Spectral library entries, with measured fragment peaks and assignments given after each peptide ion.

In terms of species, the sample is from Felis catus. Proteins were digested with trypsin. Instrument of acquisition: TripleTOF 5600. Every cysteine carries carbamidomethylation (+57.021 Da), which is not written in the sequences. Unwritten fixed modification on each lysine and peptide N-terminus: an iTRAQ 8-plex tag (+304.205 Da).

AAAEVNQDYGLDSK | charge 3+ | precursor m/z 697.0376
129.102|4%
132.078|3%
136.075|37% <Y immonium>
139.087|4%
141.093|5%
143.097|3%
143.115|10%
145.103|6%
147.111|6%
149.116|5%
183.114|3%
201.183|14%
203.184|10%
205.192|8%
214.115|4%
219.194|13%
221.194|6%
223.201|8%
226.082|7%
227.067|3%
229.119|3% <EV internal>
243.109|7% <NQ internal>
244.093|6% <QD internal>
251.103|6%
305.211|10% <whole tag>
323.099|4%
324.083|3%
341.108|7%
348.250|3% <a1>
358.138|9% <NQD internal>
376.247|37% <b1>
419.292|4% <a2>
447.287|41% <b2>
451.322|15% <y1>
490.331|5% <a3>
518.320|42% <b3>
538.349|28% <y2>
619.360|6%
619.387|4%
635.374|4% <y3-H2O>
647.368|100% <b4>
648.344|7%
648.392|3%
653.360|14%
653.383|34% <y3>
728.418|3% <b5-H2O>
746.435|34% <b5>
747.425|6%
747.455|6%
766.466|6% <y4>
823.466|14%
823.498|20% <y5>
860.459|8%
860.487|14% <b6>
986.541|6% <y6>
986.573|5%
988.534|3% <b7>
1086.525|5% <b8-NH3>
1086.553|4%
1101.563|3% <y7>
1103.509|4%
1103.544|9% <b8>
1103.586|19%
1104.561|3%
Confidence: 99%

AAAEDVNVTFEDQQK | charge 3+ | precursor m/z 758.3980
139.086|7%
141.094|7%
143.099|8%
143.110|5%
145.104|12%
147.111|7%
149.116|6%
159.090|5%
175.118|15%
201.183|18%
203.185|13%
205.189|10%
219.194|13%
221.128|11%
221.193|5%
223.199|5%
249.124|8%
277.117|4%
297.156|4%
299.169|6%
304.223|4%
305.206|12%
344.171|12%
361.196|7%
375.242|4%
376.247|38% <b1>
433.266|5%
447.281|25% <b2>
451.317|25% <y1>
518.321|17% <b3>
561.314|7%
561.335|8%
562.354|7% <y2-NH3>
579.372|5% <y2>
647.333|5%
647.360|10% <b4>
647.382|7%
689.371|10%
690.402|7% <y3-NH3>
690.425|4%
762.389|76% <b5>
817.426|5%
817.455|4%
822.454|8% <y4>
829.469|15%
861.458|29% <b6>
930.523|5%
951.500|5% <y5>
957.488|5% <b7-H2O>
957.521|4%
957.547|4%
975.500|31% <b7>
975.543|12%
976.468|8%
1058.582|5%
1074.555|5% <b8>
1142.598|34%
1142.639|15%
1157.629|5%
1213.645|100%
1369.706|4%
1369.757|9%
1371.710|7%
1373.747|6%
Confidence: 99%